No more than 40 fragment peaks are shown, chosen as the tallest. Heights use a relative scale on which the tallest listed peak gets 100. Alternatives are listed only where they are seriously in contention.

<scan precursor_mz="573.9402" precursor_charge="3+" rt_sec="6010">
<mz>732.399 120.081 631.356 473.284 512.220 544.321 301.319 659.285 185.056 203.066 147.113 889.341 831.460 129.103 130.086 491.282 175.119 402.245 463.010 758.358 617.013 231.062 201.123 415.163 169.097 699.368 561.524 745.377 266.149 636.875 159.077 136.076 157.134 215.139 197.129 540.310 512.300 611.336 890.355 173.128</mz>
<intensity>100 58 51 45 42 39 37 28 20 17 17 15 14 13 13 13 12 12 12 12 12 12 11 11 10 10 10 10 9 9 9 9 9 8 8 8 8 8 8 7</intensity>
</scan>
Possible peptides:
* DDPPAMDFVTSAANLR (prob. 99%)
PTMs: none | Calculated mass: 1718.7934 Da | Mass error: +3.1 ppm | Bonds covered: 8 of 15 | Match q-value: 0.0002 | Protein: SUMO-activating enzyme subunit 2 (Uba2, Q9Z1F9) | Location: 345-360 | Order taken from the database: P3-F8, N14-L15
Peak labels:
120.081  imm. F
159.077  SA internal
169.097  PA internal
173.128  VT-CO internal
175.119  y1
201.123  VT internal
203.066  a2
231.062  b2
266.149  PPA internal
402.245  y3
415.163  PAMD internal
473.284  y4
512.220  PPAMD internal
544.321  y5
631.356  y6
659.285  PPAMDF internal
732.399  y7
745.377  y14 2+
889.341  b8

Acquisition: Organism of origin: Mus musculus. Sample conditions: strain: C57BL/10J; extract: SDS lysate, MED FASP LysC and trypsin digest. The peptides come from proteins digested with trypsin. Data were collected with HCD fragmentation on Q Exactive HF.